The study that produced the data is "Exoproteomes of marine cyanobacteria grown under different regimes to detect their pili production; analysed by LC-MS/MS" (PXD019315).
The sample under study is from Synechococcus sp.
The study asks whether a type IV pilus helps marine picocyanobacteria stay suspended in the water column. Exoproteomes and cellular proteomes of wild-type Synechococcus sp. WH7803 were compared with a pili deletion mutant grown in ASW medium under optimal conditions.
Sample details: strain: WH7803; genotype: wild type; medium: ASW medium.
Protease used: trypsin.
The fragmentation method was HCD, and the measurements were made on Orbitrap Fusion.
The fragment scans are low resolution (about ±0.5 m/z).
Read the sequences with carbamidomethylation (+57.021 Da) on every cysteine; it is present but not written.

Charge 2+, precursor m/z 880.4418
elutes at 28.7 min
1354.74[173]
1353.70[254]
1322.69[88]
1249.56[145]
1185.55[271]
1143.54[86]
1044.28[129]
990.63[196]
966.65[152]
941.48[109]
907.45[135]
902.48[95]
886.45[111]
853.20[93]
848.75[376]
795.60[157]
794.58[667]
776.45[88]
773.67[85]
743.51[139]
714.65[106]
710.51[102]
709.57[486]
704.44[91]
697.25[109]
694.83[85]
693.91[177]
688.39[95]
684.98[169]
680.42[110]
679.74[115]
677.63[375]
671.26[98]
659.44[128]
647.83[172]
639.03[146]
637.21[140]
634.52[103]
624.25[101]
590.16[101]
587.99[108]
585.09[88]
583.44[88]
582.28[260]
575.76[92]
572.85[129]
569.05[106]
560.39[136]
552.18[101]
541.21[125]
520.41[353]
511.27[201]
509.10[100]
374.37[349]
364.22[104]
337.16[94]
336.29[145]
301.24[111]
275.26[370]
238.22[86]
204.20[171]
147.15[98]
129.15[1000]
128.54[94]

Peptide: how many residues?
Residue count: 16.

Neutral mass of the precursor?
A neutral mass of 1758.869 Da follows from (m/z − 1.00728) × 2.

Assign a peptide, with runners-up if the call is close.
  DVKPEHM(+15.99)IPDAHVAGK - 0.99

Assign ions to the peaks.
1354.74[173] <n/a>
1353.70[254] <n/a>
1322.69[88] <n/a>
1249.56[145] <b11+>
1185.55[271] <n/a>
1143.54[86] <n/a>
1044.28[129] <n/a>
990.63[196] <n/a>
966.65[152] <b8+>
941.48[109] <n/a>
907.45[135] <y9+>
902.48[95] <n/a>
886.45[111] <n/a>
853.20[93] <n/a>
848.75[376] <n/a>
795.60[157] <y8+ isotope>
794.58[667] <y8+>
776.45[88] <y8-H2O+>
773.67[85] <y14++>
743.51[139] <n/a>
714.65[106] <n/a>
710.51[102] <n/a>
709.57[486] <y13++>
704.44[91] <n/a>
697.25[109] <y7+>
694.83[85] <n/a>
693.91[177] <n/a>
688.39[95] <b6-H2O+>
684.98[169] <n/a>
680.42[110] <y7-NH3+>
679.74[115] <n/a>
677.63[375] <n/a>
671.26[98] <n/a>
659.44[128] <n/a>
647.83[172] <n/a>
639.03[146] <n/a>
637.21[140] <n/a>
634.52[103] <n/a>
624.25[101] <n/a>
590.16[101] <n/a>
587.99[108] <n/a>
585.09[88] <n/a>
583.44[88] <y6+ isotope>
582.28[260] <y6+>
575.76[92] <n/a>
572.85[129] <n/a>
569.05[106] <n/a>
560.39[136] <n/a>
552.18[101] <n/a>
541.21[125] <n/a>
520.41[353] <n/a>
511.27[201] <y5+>
509.10[100] <n/a>
374.37[349] <y4+>
364.22[104] <n/a>
337.16[94] <n/a>
336.29[145] <n/a>
301.24[111] <n/a>
275.26[370] <y3+>
238.22[86] <n/a>
204.20[171] <y2+>
147.15[98] <y1+>
129.15[1000] <y1-H2O+>
128.54[94] <n/a>

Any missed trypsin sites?
Zero missed sites.